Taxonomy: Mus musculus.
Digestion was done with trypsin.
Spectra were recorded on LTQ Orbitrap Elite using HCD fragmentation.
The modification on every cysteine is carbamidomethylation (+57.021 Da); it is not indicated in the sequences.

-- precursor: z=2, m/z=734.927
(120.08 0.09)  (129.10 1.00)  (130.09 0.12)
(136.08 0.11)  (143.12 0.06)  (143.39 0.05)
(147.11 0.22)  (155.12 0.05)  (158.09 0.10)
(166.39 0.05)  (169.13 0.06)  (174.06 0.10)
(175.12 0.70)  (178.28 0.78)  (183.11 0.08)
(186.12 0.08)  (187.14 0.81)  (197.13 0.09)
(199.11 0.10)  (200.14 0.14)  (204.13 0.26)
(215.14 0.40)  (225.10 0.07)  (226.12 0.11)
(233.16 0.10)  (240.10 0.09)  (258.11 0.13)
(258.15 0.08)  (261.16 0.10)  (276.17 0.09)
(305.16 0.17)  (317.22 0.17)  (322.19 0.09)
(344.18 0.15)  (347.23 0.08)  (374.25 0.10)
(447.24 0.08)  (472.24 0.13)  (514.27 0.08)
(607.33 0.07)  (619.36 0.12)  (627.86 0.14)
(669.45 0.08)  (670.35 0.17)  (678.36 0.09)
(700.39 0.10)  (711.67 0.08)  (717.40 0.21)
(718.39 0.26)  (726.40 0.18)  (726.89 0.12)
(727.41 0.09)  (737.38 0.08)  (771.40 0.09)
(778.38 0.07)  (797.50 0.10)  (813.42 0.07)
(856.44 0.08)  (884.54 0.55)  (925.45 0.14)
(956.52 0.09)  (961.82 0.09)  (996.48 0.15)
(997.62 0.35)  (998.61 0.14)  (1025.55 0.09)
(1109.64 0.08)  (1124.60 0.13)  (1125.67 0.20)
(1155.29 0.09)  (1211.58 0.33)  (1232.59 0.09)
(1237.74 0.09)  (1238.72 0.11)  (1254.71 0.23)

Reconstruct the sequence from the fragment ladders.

Charge 2+ and m/z 734.927 put the neutral mass of the precursor at 1467.839 Da.

Reading the y ions from the C-terminus, with water plus a proton (19.018) as the start:
y1 147.11: +128.09 = K
y2 204.13: +57.02 = G
y3 317.22: +113.09 = L/I
y ion 669.45: +352.23 = a gap (residues unknown)
y ion 797.50: +128.05 = Q
y ion 884.54: +87.04 = S
y ion 997.62: +113.08 = L/I
y ion 1125.67: +128.05 = Q
y ion 1254.71: +129.04 = E
Whole peptide (MH+) minus the last y ion: 214.14 = a gap (could be L/I + T, in either order)

The b-ion series, read from the N-terminus, with a start of 1.007 (one proton):
b2 215.14: +214.13 = a gap (could be L/I + T, in either order)
b3 344.18: +129.04 = E
b4 472.24: +128.06 = Q
b ion 956.52: +484.28 = a gap (residues unknown)

Between the cleavages of b 956.52 and y 669.45, by the precursor mass: 156.12 = R
Between the cleavages of b 956.52 and y 317.22, by the precursor mass: 196.11 = a gap (could be P + V, in either order)

Putting the steps together: [gap 214.13]EQLSQR[gap 196.11]LGK. This is not a full sequence. Each L may be isoleucine.

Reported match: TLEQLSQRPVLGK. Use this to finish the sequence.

214.13 Da is TL, whose residues add up to 214.132.
196.11 Da is PV, whose residues add up to 196.121.
Whole peptide: calculated 1467.841 Da, measured 1467.839.

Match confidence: almost certain, 99%
Ion assignments:
m/z 129.10: y1-H2O
m/z 130.09: y1-NH3
m/z 147.11: y1
m/z 186.12: y2-H2O
m/z 187.14: a2
m/z 197.13: b2-H2O
m/z 204.13: y2
m/z 215.14: b2
m/z 317.22: y3
m/z 344.18: b3
m/z 472.24: b4
m/z 619.36: y11-NH3^2+
m/z 627.86: y11^2+
m/z 669.45: y6
m/z 797.50: y7
m/z 884.54: y8
m/z 956.52: b8
m/z 997.62: y9
m/z 1125.67: y10
m/z 1254.71: y11